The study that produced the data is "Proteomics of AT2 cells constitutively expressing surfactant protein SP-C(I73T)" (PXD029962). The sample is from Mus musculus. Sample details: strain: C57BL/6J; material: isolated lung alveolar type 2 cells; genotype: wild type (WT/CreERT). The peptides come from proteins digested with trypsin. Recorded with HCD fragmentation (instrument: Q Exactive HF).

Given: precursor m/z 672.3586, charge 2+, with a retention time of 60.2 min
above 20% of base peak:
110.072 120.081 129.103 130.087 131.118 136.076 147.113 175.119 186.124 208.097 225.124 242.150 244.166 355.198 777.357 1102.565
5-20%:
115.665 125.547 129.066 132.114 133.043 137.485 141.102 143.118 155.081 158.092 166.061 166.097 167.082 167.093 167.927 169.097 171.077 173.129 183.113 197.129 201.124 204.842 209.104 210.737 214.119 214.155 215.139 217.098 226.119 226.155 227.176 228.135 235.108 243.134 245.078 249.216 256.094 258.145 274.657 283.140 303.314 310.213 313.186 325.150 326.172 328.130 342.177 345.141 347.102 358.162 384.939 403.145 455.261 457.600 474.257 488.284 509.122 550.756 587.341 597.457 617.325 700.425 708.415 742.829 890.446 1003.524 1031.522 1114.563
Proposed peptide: LQASDELLTEPK
Estimated confidence: 99%
Runners-up: -
Intensity explained: 38%; Bonds covered: 7 of 11; Species: Mus musculus; Neutral mass: 1342.703 Da; Stretches of unproven order: L1-Q2, S4-E6, T9-E10
Explained peaks: y1-H2O at 129.103, y1-NH3 at 130.087, y1 at 147.113, a2 at 214.155, b2-NH3 at 225.124, y2-H2O at 226.155, b2 at 242.150, y2 at 244.166, b3 at 313.186, y3-H2O at 355.198, int(DEL) at 358.162, int(ASDE) at 403.145, y4 at 474.257, y5 at 587.341, y6 at 700.425, y9 at 1031.522, y10 at 1102.565